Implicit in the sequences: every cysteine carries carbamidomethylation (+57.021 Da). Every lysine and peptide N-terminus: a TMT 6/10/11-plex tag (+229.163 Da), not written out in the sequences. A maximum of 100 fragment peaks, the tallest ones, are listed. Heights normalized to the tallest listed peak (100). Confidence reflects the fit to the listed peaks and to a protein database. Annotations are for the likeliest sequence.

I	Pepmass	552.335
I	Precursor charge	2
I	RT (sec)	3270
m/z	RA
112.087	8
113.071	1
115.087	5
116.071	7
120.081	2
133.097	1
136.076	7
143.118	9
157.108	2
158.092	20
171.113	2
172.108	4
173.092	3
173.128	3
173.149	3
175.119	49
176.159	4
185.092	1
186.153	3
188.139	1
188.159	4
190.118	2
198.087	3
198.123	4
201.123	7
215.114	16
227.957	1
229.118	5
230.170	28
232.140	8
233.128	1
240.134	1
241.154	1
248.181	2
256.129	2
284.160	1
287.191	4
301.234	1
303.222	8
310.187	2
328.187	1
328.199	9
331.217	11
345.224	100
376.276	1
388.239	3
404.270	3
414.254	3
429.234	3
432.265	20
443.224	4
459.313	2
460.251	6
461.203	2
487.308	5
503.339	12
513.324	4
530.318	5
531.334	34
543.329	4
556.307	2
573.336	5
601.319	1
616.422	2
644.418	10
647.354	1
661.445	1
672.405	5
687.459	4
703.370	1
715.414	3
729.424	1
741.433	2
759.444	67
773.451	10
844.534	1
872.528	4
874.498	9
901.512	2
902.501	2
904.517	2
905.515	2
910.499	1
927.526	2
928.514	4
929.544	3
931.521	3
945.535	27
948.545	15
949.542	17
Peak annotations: 175.119 is y1 +R, 232.140 is y2 +G, 345.224 is y3 +L, 460.251 is y4 +D, 573.336 is y5 +I, 672.405 is y6 +V, 773.451 is y7 +T, 331.217 is b1 +T, 432.265 is b2 +T, 531.334 is b3 +V, 644.418 is b4 +I, 759.444 is b5 +D, 872.528 is b6 +L, 929.544 is b7 +G, 157.108 is y1-H2O, 158.092 is y1-NH3, 215.114 is y2-NH3, 328.199 is y3-NH3, 443.224 is y4-NH3, 556.307 is y5-NH3, 414.254 is b2-H2O, 513.324 is b3-H2O, 741.433 is b5-H2O, 303.222 is a1, 404.270 is a2, 503.339 is a3, 616.422 is a4, 844.534 is a6, 543.329 is prec-H2O²⁺, 143.118 is internal-LG-CO, 171.113 is internal-LG, 173.128 is internal-TV-CO, 201.123 is internal-TV, 229.118 is internal-ID, 328.187 is internal-VID, 429.234 is internal-TVID, 112.087 is imm. R-NH3, 230.170 is tag ion
Best hit: TTVIDLGR
Confidence in the match: confident, 99%
Modified residues: only the fixed ones
Molecular formula: C45[13C]4H87N12[15N]O15
Calculated mass: 1102.6549 Da
Intensity explained: 72%
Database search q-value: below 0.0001
Precursor neutral mass: 1102.655 Da
Residues the ladder does not order: none

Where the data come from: Biological source: Drosophila melanogaster. Experimental condition: material: embryos; time: 18-24 h after egg laying; extract: anti-HA immunoprecipitation; mixed conditions: BRWD3-HA IP and Oregon-R control IP, 3 replicates each. The digest was prepared with trypsin. Fragment spectra were generated by HCD and measured on Orbitrap Fusion.